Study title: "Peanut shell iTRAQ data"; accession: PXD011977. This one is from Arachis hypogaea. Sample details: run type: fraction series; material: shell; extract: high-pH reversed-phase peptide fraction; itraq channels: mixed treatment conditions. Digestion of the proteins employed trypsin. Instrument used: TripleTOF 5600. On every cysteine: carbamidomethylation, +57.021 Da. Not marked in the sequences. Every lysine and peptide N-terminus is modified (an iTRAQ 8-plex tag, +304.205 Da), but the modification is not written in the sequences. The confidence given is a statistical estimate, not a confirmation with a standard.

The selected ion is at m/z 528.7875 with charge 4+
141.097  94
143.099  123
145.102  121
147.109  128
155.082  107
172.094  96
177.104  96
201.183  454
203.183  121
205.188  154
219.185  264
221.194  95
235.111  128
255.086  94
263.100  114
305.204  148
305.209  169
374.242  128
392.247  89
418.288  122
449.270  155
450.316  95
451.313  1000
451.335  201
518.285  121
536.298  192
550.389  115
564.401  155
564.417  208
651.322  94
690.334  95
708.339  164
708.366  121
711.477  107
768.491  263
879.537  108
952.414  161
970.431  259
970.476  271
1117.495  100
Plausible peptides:
#1 SGSN[+0.9840]GFDFVQGFLK (almost certain)
Modified residues: deamidation on N4
Elemental formula: C83[13C]14H146N22[15N]2O28
Precursor mass error: +2.8 ppm
Backbone bonds with an ion: 11 of 13
Organism: Arachis hypogaea
Observed mass: 2111.121 Da
Residues whose order the peaks leave open: F6-D7, V9-Q10
Peak assignments: y1 (451.313) | y4 (768.491) | b7 (970.431) | b3 (536.298) | b5 (708.339) | b7-H2O (952.414) | b2 (449.270) | y2 (564.401) | b3-H2O (518.285) | FD internal (263.100) | y5-NH3 (879.537) | y3 (711.477) | b8 (1117.495) | b5-H2O (690.334) | b4 (651.322) | b1 (392.247)